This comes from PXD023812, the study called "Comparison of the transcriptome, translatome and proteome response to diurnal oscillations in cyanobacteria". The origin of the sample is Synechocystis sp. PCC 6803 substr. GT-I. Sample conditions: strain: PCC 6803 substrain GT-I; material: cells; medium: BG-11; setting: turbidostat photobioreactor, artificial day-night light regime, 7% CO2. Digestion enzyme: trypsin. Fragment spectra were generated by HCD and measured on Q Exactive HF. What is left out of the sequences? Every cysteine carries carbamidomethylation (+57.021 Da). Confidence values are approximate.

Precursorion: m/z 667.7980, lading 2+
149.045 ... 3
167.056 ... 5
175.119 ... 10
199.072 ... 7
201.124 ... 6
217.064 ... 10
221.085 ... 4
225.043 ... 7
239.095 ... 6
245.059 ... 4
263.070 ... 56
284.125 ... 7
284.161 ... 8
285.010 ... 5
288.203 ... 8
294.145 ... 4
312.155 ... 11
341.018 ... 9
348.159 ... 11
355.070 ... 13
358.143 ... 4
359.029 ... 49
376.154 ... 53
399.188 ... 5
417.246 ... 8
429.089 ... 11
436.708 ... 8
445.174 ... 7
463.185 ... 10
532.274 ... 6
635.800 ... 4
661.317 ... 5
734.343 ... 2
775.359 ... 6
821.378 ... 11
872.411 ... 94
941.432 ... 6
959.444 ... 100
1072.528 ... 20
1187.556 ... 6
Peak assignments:
m/z 175.119: y1
m/z 288.203: y2
m/z 417.246: y3
m/z 532.274: y4
m/z 661.317: y5
m/z 775.359: y6
m/z 872.411: y7
m/z 436.708: y7++
m/z 959.444: y8
m/z 1072.528: y9
m/z 1187.556: y10
m/z 263.070: b2
m/z 376.154: b3
m/z 463.185: b4
m/z 941.432: y8-H2O
m/z 199.072: b2-CH4SO
m/z 245.059: b2-H2O
m/z 312.155: b3-CH4SO
m/z 358.143: b3-H2O
m/z 399.188: b4-CH4SO
m/z 445.174: b4-H2O
m/z 348.159: a3
m/z 635.800: p-CH4SO++
m/z 201.124: internal IS
Suggested sequence: M[Oxidation]DISPNEDELR (near certain)
PTMs: oxidation on M1
Precursor mass error: -0.4 ppm
Explained intensity: 75%
Species: Synechocystis sp.